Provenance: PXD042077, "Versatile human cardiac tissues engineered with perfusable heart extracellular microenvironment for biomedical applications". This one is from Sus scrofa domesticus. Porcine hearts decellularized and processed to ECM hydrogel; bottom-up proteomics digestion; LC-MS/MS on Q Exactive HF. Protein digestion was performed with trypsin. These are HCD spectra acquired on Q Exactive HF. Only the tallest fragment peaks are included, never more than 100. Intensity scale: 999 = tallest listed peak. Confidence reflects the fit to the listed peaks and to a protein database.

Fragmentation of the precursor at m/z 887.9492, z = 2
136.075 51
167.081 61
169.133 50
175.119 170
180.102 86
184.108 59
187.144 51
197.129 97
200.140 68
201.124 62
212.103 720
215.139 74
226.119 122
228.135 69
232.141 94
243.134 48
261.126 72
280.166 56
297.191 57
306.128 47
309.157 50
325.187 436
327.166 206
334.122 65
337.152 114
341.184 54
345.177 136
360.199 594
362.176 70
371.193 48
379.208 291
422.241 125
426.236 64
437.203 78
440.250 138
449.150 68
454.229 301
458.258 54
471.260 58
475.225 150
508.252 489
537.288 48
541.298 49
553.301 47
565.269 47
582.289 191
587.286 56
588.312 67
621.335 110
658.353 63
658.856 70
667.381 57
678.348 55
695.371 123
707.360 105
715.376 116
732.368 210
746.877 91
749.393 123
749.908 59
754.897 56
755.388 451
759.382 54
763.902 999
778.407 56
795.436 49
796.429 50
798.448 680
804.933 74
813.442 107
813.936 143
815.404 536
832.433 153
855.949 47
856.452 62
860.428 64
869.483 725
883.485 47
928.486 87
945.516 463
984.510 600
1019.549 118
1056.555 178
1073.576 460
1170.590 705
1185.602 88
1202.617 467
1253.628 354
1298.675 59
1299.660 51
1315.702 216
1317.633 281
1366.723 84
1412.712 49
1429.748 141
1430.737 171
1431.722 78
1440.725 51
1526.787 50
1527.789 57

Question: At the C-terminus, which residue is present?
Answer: R, arginine.

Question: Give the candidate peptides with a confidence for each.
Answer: GSVTLM(ox)WDAPLLDGGAR
Confidence: 0.99

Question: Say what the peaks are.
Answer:
- y1, 175.12
- b3-H2O, 226.12
- b4-H2O, 327.17
- b4, 345.18
- y4, 360.20
- int(TLM(ox)), 362.18
- y9-H2O++, 426.24
- b5-H2O, 440.25
- int(M(ox)WD), 449.15
- b5, 458.26
- y5, 475.23
- b6-CH4SO, 541.30
- int(PLLDGG), 553.30
- b6-H2O, 587.29
- y6, 588.31
- y8, 798.45
- p-CH4SO++, 855.95
- p-CH4SO++ isotope, 856.45
- y9, 869.48
- y10, 984.51
- y11, 1170.59
- y12-CH4SO, 1253.63
- y12, 1317.63

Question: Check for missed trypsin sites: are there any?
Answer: No site was missed.

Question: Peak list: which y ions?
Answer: y1, y4, y5, y6, y8, y9, y10, y11 and y12.

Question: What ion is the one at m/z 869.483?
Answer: The m/z 869.483 peak is y9, meaning the last 9 residues (APLLDGGAR), charge 1+.